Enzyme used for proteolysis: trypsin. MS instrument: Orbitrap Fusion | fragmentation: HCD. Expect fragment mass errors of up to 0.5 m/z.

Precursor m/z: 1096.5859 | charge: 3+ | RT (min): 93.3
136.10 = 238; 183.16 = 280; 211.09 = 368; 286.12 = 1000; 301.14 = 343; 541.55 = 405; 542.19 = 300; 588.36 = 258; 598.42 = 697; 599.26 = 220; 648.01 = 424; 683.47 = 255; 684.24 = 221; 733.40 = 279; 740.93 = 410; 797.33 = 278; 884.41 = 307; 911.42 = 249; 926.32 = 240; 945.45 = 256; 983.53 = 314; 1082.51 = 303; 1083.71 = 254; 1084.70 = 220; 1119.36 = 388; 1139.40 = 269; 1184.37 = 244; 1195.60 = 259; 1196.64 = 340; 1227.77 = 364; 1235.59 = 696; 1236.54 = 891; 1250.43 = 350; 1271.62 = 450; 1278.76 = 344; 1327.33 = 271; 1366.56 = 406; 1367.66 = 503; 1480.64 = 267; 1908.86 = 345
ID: ARGAQATDIVVLVVAADDGVMPQTIEAIQHAK
Confidence in the match: highly likely, 90%
Mods: none
Molecular formula: C142H239N41O46S
Theoretical neutral mass: 3286.7344 Da
Precursor error: +0.5 ppm
Share of listed intensity explained: 36%
Backbone bonds with an ion: 9 of 31
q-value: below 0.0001
Precursor neutral mass: 3286.736 Da
Interpreted peaks:
y11 1235.59
y12 +M 1366.56
y26++ 1367.66
b9 884.41
b10 +V 983.53
b11 +V 1082.51
b11++ 541.55
b12 +L 1195.60
b12++ 598.42
b13++ +V 648.01
b23++ 1139.40
b2-NH3 211.09
y13++ or b15++ 733.40